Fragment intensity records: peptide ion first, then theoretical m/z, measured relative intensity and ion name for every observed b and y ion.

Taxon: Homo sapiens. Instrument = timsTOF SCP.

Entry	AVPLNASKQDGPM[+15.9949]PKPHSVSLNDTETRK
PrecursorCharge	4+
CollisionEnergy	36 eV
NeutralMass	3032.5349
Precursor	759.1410
m/z,I(rel),Annotation
404.262,0.643,y3
488.757,1.000,y8(2+)
566.330,0.514,b6
625.323,0.514,y11(2+)
634.352,0.427,y5
742.379,0.422,y13(2+)
749.379,0.449,y6
863.422,0.368,y7
1024.542,0.497,b10
1029.526,0.411,b20(2+)
1191.098,0.373,y21(2+)
1315.648,0.227,b25(2+)

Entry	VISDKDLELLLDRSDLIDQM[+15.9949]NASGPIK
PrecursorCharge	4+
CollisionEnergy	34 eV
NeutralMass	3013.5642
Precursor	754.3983
m/z,I(rel),Annotation
357.250,0.727,y3
414.271,0.703,y4
415.219,0.909,b4
481.242,0.843,y9(2+)
501.303,0.504,y5
538.756,0.620,y10(2+)
572.340,0.686,y6
686.383,0.364,y7
771.425,0.215,b7
833.419,0.735,y8
856.957,1.000,b15(2+)
900.467,0.727,b8
913.499,0.777,b16(2+)
970.041,0.926,b17(2+)
1076.504,0.488,y10

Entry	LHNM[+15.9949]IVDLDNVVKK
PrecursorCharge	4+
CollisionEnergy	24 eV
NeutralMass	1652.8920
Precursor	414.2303
m/z,I(rel),Annotation
251.150,0.212,b2
275.208,0.913,y2
365.193,1.000,b3
465.766,0.788,y8(2+)
512.229,0.832,b4
571.843,0.927,y10(2+)
625.313,0.562,b5
702.414,0.474,y6
724.381,0.292,b6
815.499,0.503,y7
930.525,0.540,y8

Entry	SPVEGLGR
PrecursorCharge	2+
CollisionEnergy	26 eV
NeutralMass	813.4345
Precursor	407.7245
m/z,I(rel),Annotation
284.160,0.445,b3
345.224,0.407,y3
402.246,0.419,y4
531.289,1.000,y5
583.309,0.301,b6
630.357,0.911,y6
727.410,0.788,y7

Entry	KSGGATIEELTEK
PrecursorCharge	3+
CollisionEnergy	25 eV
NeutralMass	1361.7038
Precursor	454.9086
m/z,I(rel),Annotation
310.169,0.513,y5(2+)
377.203,0.487,y3
401.214,0.602,b5
490.287,1.000,y4
502.262,0.581,b6
574.296,0.519,y11(2+)
615.346,0.246,b7
619.330,0.592,y5
744.389,0.058,b8
748.372,0.403,y6
873.431,0.293,b9
962.504,0.251,y8

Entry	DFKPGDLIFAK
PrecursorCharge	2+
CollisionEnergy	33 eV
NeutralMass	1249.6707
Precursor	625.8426
m/z,I(rel),Annotation
365.218,0.189,y3
391.198,0.178,b3
478.302,0.135,y4
488.250,0.069,b4
591.386,0.093,y5
660.299,0.176,b6
706.413,0.278,y6
763.435,0.143,y7
773.383,0.241,b7
860.488,1.000,y8
886.467,0.135,b8
988.583,0.202,y9
1033.535,0.145,b9
1104.572,0.048,b10